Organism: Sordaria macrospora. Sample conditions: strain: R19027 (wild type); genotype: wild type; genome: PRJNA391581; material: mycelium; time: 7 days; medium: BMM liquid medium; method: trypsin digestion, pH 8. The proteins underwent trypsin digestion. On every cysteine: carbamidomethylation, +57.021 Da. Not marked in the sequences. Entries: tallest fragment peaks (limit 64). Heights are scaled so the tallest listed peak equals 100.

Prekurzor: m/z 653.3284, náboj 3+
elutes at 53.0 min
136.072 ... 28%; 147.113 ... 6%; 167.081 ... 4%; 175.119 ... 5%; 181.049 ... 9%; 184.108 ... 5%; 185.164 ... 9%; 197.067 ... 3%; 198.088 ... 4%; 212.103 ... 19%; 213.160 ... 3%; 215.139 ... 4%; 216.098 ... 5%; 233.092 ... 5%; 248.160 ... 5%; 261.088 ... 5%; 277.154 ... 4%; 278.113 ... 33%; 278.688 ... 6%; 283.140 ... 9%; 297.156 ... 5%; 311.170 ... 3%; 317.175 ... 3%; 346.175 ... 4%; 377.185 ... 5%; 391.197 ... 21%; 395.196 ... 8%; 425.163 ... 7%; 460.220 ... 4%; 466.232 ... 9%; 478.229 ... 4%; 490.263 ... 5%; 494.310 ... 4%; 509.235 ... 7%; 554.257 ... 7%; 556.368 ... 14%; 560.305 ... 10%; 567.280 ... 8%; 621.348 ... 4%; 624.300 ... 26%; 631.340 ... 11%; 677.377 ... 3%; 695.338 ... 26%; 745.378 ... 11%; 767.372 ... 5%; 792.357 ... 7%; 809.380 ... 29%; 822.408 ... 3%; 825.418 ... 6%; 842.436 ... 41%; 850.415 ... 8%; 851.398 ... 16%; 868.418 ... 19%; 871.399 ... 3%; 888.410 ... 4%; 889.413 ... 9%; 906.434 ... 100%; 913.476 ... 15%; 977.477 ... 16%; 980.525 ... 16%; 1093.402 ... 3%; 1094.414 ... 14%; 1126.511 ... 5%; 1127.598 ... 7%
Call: YNIYVNTIAPNAGTAM(ox)TK (very strong)
Theoretical neutral mass: 1956.9615 Da
Error: +0.9 ppm
Share of listed intensity explained: 74%
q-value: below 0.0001
Protein's organism: Sordaria macrospora
Precursor neutral mass: 1956.963 Da
Stretches of unproven order: Y1-N2, V5-N6
Explained peaks:
136.072 ... 28% = unknown; 147.113 ... 6% = y1; 167.081 ... 4% = unknown; 175.119 ... 5% = unknown; 181.049 ... 9% = unknown; 184.108 ... 5% = PN-CO internal; 185.164 ... 9% = unknown; 197.067 ... 3% = unknown; 198.088 ... 4% = NT-H2O internal; 212.103 ... 19% = PN internal; 213.160 ... 3% = unknown; 215.139 ... 4% = TI internal; 216.098 ... 5% = NT internal; 233.092 ... 5% = unknown; 248.160 ... 5% = y2; 261.088 ... 5% = b2-NH3; 277.154 ... 4% = IY internal; 278.113 ... 33% = b2; 278.688 ... 6% = unknown; 283.140 ... 9% = APN internal; 297.156 ... 5% = unknown; 311.170 ... 3% = unknown; 317.175 ... 3% = unknown; 346.175 ... 4% = unknown; 377.185 ... 5% = y3-H2O; 391.197 ... 21% = b3; 395.196 ... 8% = y3; 425.163 ... 7% = unknown; 460.220 ... 4% = unknown; 466.232 ... 9% = y4; 478.229 ... 4% = YVNT internal; 490.263 ... 5% = NIYV internal; 494.310 ... 4% = unknown; 509.235 ... 7% = unknown; 554.257 ... 7% = b4; 556.368 ... 14% = unknown; 560.305 ... 10% = y6-CH4SO; 567.280 ... 8% = y5; 621.348 ... 4% = unknown; 624.300 ... 26% = y6; 631.340 ... 11% = y7-CH4SO; 677.377 ... 3% = unknown; 695.338 ... 26% = y7; 745.378 ... 11% = y8-CH4SO; 767.372 ... 5% = b6; 792.357 ... 7% = y8-NH3; 809.380 ... 29% = y8; 822.408 ... 3% = unknown; 825.418 ... 6% = unknown; 842.436 ... 41% = y9-CH4SO; 850.415 ... 8% = b7-H2O; 851.398 ... 16% = b7-NH3; 868.418 ... 19% = b7; 871.399 ... 3% = unknown; 888.410 ... 4% = unknown; 889.413 ... 9% = y9-NH3; 906.434 ... 100% = y9; 913.476 ... 15% = y10-CH4SO; 977.477 ... 16% = y10; 980.525 ... 16% = unknown; 1093.402 ... 3% = unknown; 1094.414 ... 14% = unknown; 1126.511 ... 5% = unknown; 1127.598 ... 7% = y12-CH4SO